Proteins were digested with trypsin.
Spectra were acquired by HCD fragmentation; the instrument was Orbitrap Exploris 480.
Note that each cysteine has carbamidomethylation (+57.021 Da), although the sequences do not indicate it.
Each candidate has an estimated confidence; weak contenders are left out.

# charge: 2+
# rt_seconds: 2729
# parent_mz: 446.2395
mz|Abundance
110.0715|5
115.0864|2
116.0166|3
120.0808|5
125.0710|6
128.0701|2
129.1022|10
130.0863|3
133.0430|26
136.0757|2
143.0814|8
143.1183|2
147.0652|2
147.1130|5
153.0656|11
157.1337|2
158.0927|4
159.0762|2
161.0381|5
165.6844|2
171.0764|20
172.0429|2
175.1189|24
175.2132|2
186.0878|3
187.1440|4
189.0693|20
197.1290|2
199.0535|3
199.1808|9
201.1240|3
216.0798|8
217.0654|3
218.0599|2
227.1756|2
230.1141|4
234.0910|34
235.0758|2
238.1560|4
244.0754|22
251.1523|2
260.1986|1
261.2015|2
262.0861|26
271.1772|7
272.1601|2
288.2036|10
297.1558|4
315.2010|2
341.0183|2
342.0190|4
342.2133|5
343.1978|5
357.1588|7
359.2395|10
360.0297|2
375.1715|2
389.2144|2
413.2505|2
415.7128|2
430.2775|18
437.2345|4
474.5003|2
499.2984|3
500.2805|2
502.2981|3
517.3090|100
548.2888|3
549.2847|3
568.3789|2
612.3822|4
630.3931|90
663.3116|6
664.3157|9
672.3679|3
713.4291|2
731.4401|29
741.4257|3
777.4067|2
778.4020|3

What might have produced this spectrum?
CTISAAIR 0.99

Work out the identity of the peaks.
- 517.3090: y5
- 630.3931: y6
- 234.0910: a2
- 731.4401: y7
- 133.0430: a1
- 262.0861: b2
- 175.1189: y1
- 244.0754: b2-H2O
- 430.2775: y4
- 288.2036: y2
- 359.2395: y3
- 143.0814: internal AA
- 357.1588: b3-H2O
- 271.1772: y2-NH3
- 343.1978: internal ISAA
- 342.2133: y3-NH3
- 158.0927: y1-NH3
- 230.1141: internal SAA
- 612.3822: y6-H2O
- 437.2345: prec-H2O²⁺
- 201.1240: internal IS
- 499.2984: y5-H2O
- 713.4291: y7-H2O
- 375.1715: b3
- 159.0762: internal SA
- 413.2505: y4-NH3
- 272.1601: internal ISA
- 115.0864: internal AA-CO
- 500.2805: y5-NH3

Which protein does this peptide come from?
Pyruvate, phosphate dikinase (GQ588_03370, A0A857DGC1), residues 342 to 349.

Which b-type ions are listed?
b2 and b3.

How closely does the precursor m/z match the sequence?
theoretical_mz=446.2395; error=+0.1 ppm.

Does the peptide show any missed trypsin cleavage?
There are none.